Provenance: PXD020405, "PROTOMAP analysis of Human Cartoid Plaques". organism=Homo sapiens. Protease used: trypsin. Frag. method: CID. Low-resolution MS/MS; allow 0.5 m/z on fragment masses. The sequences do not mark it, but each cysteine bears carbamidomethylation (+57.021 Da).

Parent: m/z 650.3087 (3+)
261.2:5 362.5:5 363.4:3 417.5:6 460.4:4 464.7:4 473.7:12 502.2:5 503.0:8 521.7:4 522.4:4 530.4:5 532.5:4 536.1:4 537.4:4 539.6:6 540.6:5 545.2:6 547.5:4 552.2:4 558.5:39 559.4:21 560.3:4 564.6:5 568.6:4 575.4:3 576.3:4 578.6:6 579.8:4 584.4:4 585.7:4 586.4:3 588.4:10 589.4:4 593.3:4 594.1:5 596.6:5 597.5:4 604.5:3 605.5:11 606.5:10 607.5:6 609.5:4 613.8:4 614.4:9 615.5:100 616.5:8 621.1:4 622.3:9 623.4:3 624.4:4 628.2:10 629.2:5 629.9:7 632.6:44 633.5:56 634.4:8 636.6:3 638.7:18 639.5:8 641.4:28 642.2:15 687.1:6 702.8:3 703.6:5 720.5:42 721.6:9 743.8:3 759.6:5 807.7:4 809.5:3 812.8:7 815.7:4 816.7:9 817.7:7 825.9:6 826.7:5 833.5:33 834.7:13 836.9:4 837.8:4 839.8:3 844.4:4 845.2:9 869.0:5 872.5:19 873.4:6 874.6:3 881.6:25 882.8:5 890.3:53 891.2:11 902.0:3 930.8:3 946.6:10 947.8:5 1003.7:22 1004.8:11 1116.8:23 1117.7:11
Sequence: AVEN[Deamidated]GSEALMILDDQTNK, probability 95%
Mods: deamidation on N4; Elemental formula: C80H133N21O33S; Theoretical neutral mass: 1947.9095 Da; Intensity explained: 40%; Backbone bonds with an ion: 8 of 17; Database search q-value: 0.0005; Observed mass: 1947.904 Da; Order taken from the database: A1-V2, E3-L9, D14-Q15, N17-K18
Fragment annotation:
261.2	y2
362.5	y3
588.4	y5-NH3
589.4	y5-NH3 isotope
605.5	y5
615.5	b12²⁺
720.5	y6
721.6	y6 isotope
816.7	y15-H2O²⁺
833.5	y7
834.7	y7 isotope
845.2	b16²⁺
872.5	b9
873.4	b9 isotope
890.3	y16²⁺
946.6	y8
947.8	y8 isotope
1003.7	b10
1004.8	b10 isotope
1116.8	b11
1117.7	b11 isotope